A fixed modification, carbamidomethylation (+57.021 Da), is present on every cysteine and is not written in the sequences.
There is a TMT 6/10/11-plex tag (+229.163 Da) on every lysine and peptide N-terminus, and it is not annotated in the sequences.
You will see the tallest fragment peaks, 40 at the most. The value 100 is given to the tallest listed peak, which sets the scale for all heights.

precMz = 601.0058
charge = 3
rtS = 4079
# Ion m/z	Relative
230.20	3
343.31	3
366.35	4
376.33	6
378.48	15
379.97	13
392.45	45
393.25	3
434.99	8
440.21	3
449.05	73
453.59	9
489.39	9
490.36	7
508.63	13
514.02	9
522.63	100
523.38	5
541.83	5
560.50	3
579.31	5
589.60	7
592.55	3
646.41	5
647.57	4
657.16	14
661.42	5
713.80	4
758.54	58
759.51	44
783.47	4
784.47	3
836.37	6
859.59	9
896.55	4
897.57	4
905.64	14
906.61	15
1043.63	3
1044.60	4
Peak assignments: 379.97 (y5++ or y8-H2O+++); 392.45 (b5++); 449.05 (b6++); 453.59 (y6++); 489.39 (y2+); 522.63 (b7++); 646.41 (b4+); 657.16 (b10++); 661.42 (y4+); 758.54 (y5+); 783.47 (b5+); 896.55 (b6+); 905.64 (y6+); 1043.63 (b7+)
Putative IDs:
#1 SSQNHLFPGDLK: 0.99
PTMs: only the fixed ones | Monoisotopic mass: 1799.9936 Da | Share of listed intensity explained: 65% | Backbone bonds with an ion: 6 of 11 | Protein match: Protein TASOR 2 (TASOR2, Q5VWN6) | Protein positions: 1613-1624

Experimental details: The sample is from Homo sapiens. Sample details: run type: fraction series; strain: Jurkat; material: cells; health: T-cell acute lymphoblastic leukemia cell line; time: 4 hours; tmt channels: vehicle (DMSO) x3, ALV1 1 µM, ALV2 1 µM; fraction: 17. The digestion used trypsin. Mass spectrometer Orbitrap Fusion Lumos, fragmentation CID. Fragment m/z values are accurate only to about 0.5.